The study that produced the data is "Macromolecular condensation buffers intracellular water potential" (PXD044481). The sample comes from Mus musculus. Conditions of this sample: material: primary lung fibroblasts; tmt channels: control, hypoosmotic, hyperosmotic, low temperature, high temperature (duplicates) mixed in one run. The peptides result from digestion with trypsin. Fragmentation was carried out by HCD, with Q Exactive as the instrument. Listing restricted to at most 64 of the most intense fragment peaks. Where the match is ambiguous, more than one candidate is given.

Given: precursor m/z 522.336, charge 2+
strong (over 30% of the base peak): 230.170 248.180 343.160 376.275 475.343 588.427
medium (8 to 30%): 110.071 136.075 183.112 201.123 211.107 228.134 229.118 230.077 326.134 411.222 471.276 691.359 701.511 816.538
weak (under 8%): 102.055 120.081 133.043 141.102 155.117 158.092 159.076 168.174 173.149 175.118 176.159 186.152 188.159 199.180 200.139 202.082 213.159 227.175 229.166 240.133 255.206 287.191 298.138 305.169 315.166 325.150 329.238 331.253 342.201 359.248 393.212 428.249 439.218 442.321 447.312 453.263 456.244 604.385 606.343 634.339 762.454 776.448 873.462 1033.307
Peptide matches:
1. LNDLLVK[TMT6plex] [50%]
2. INDLLVK[TMT6plex] [50%]
Leucine and isoleucine cannot be told apart here.
Fragment ions, taking the likeliest candidate:
- 199.18: internal LL-28
- 200.14: a2
- 201.12: internal DL-28
- 202.08: internal ND-28
- 211.11: b2-17
- 213.16: internal LV
- 227.18: internal LL
- 228.13: b2
- 229.12: internal DL
- 230.08: internal ND
- 230.17: intact tag
- 315.17: a3
- 325.15: b3-18
- 326.13: b3-17
- 342.20: internal DLL
- 343.16: b3
- 359.25: y1-17
- 376.28: y1
- 428.25: a4
- 439.22: b4-17
- 456.24: b4
- 475.34: y2
- 588.43: y3
- 701.51: y4
- 816.54: y5